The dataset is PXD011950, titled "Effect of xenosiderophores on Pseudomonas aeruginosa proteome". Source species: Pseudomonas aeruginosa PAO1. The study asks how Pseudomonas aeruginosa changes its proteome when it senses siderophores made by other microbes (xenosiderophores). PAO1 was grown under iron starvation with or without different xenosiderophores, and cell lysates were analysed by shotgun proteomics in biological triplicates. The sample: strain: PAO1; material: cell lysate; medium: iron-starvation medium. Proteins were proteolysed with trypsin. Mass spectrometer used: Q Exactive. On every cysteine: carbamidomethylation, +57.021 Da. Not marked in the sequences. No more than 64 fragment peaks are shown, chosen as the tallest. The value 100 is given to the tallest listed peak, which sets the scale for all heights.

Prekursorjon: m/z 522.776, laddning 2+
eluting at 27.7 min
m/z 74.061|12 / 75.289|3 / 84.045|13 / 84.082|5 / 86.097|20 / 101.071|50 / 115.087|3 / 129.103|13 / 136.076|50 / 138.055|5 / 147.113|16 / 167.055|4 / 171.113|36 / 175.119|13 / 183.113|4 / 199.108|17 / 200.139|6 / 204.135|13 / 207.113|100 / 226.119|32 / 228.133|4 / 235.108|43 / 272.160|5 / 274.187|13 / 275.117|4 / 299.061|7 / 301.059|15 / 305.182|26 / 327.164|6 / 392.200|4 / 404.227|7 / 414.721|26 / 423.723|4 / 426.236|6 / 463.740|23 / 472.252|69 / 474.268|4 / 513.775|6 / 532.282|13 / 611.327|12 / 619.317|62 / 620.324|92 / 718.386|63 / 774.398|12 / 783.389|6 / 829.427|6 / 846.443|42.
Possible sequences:
* TPQVSQQTR - very high
Modified residues: none; Formula: C42H73N15O16; Calculated mass: 1043.5360 Da; Bond coverage: 7 of 8; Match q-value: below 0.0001; Protein match: Outer membrane lipoprotein Blc (blc, Q9HU76); Residues: 151-159; Organism: Pseudomonas aeruginosa; Precursor neutral mass: 1043.537 Da; Residues whose order the peaks leave open: Q7-T8
Fragment ions: 175.12: y1 | 404.23: y3 | 532.28: y4 | 619.32: y5 | 718.39: y6 | 846.44: y7 | 423.72: y7++ | 472.25: y8++ | 199.11: b2 | 327.16: b3 | 426.24: b4 | 414.72: y7-H2O++ | 463.74: y8-NH3++ | 74.06: a1 | 171.11: a2 | 513.78: parent-H2O++ | 200.14: int. QV-CO | 226.12: int. PQ | 228.13: int. QV | 84.05: Imm-Q-NH3 | 101.07: Imm-Q